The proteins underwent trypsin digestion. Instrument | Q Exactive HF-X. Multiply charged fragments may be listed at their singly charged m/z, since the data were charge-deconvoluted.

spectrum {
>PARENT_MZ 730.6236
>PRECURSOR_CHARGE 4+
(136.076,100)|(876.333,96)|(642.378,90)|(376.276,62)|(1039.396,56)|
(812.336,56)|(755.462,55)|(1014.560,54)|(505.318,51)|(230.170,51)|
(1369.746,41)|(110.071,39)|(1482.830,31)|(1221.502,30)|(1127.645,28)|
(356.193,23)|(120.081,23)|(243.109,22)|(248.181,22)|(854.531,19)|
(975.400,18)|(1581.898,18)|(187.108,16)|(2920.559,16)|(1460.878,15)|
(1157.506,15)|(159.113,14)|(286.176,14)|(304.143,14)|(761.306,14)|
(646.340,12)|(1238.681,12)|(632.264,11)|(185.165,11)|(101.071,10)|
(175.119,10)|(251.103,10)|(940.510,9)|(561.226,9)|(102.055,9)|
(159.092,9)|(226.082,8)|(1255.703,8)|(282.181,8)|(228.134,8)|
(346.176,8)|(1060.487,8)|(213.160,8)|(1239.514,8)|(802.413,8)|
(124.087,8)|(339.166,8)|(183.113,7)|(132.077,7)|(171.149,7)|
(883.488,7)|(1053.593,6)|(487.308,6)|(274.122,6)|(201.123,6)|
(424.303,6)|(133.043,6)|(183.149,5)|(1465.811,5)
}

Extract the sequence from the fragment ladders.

The precursor has m/z 730.6236 and charge 4+, which gives a neutral mass of 2918.465 Da.

y ions, from the C-terminus, starting at water plus a proton (19.018):
y1 376.276: +357.258 = K(+229.16)
y2 505.318: +129.042 = E
y3 642.378: +137.060 = H
y4 755.462: +113.084 = L/I
y5 854.531: +99.069 = V
y6 1014.560: +160.029 = C(+57.02)
y7 1127.645: +113.085 = L/I
y8 1255.703: +128.058 = Q
y9 1369.746: +114.043 = N
y10 1482.830: +113.084 = L/I
y11 1581.898: +99.068 = V
From the end of the y ladder to the whole peptide (MH+): 1337.57 = a stretch that the mass alone does not identify

Start at 1.007 (a proton) and follow the b series from the N-terminus:
b2 304.143: +303.136 = a gap consistent with M(+15.99) + R
b4 561.226: +257.083 = a gap consistent with C(+57.02) + P, or E + Q
b5 632.264: +71.038 = A
b6 761.306: +129.042 = E
b7 876.333: +115.027 = D
b8 1039.396: +163.063 = Y
b10 1239.514: +200.118 = a gap consistent with L/I + S, or T + V

Across the two ladders, b 1239.514 to the complement of y 1581.898: 99.07 = V

Partial sequence: <gap 303.136><gap 257.083>AEDY<gap 200.118>VVLNQLC[Carbamidomethyl]VLHEK[TMT6plex]. Any L could be I.

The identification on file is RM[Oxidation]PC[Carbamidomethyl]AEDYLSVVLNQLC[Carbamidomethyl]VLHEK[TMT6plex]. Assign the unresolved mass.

RM[Oxidation] weighs 303.137, for the gap of 303.136.
PC[Carbamidomethyl] weighs 257.083, for the gap of 257.083.
LS weighs 200.116, for the gap of 200.118.
Peptide mass: 2918.466 Da (calculated).

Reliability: 0.98
Annotation: 101.071: Imm-Q; 102.055: Imm-E; 110.071: Imm-H; 133.043: Imm-C(cam); 136.076: Imm-Y; 159.113: int SV-CO; 183.113: int LS-H2O; 185.165: int VL-CO; 187.108: int SV; 201.123: int LS; 213.160: int VL; 228.134: int LN; 230.170: intact tag; 243.109: int NQ; 274.122: int LC[Carbamidomethyl]; 286.176: int SVV; 304.143: b2; 356.193: int LNQ; 376.276: y1; 487.308: y2-H2O; 505.318: y2; 561.226: b4; 632.264: b5; 642.378: y3; 755.462: y4; 761.306: b6; 812.336: b7-CH4SO; 854.531: y5; 876.333: b7; 975.400: b8-CH4SO; 1014.560: y6; 1039.396: b8; 1127.645: y7; 1221.502: b10-H2O; 1238.681: y8-NH3; 1239.514: b10; 1255.703: y8; 1369.746: y9; 1465.811: y10-NH3; 1482.830: y10; 1581.898: y11